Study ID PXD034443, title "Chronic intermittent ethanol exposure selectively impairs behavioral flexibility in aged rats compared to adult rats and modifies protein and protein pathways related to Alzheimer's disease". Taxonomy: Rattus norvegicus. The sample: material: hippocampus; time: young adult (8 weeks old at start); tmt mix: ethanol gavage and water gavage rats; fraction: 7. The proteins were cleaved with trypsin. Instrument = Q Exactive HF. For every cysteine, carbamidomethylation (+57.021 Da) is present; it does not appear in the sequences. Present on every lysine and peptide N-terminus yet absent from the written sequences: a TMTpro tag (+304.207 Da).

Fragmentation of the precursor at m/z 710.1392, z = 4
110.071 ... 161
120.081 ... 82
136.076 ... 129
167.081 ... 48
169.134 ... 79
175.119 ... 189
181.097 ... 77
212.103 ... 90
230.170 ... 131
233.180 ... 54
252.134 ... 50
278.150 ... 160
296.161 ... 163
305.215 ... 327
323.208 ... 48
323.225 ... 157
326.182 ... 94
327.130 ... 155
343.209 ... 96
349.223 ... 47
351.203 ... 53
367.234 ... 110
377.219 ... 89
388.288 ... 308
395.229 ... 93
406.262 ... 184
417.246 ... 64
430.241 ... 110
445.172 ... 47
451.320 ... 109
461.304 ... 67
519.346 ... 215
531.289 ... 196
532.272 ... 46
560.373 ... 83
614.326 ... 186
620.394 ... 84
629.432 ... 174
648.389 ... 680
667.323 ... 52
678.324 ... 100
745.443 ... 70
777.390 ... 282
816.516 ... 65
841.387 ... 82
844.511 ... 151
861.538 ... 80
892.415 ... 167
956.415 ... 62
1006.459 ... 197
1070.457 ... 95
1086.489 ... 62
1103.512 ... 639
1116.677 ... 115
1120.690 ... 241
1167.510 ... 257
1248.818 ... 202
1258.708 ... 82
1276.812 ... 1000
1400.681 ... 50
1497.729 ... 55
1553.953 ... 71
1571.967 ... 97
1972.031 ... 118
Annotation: immonium Y (136.076); y1 (175.119); internal-PN (212.103); internal-PPT-H2O (278.150); internal-PPT (296.161); intact tag (305.215); y3-NH3 (326.182); internal-PND (327.130); y3 (343.209); internal-PPTV (395.229); b1 (406.262); y4 (430.241); b2 (519.346); y5 (531.289); y6-CH4SO (614.326); a3 (620.394); internal-PVK (629.432); b3 (648.389); y6 (678.324); b4 (745.443); y7-CH4SO (777.390); a5 (816.516); y7 (841.387); b5 (844.511); y8-CH4SO (892.415); y8 (956.415); y9-CH4SO (1006.459); y9 (1070.457); y10-CH4SO (1103.512); y10 (1167.510); a6 (1248.818); b6 (1276.812); y13-CH4SO (1400.681); y14-CH4SO (1497.729); b9-H2O (1553.953); b9 (1571.967)
ID: TLEPVKPPTVPNDYM(+15.99)TSPAR (confident, 99%)
PTMs: oxidation on M15; Elemental formula: C114[13C]14H207N27[15N]4O38S; Precursor mass error: -0.5 ppm; Backbone bonds with an ion: 16 of 19; Residues the ladder does not order: P7-T9, P18-A19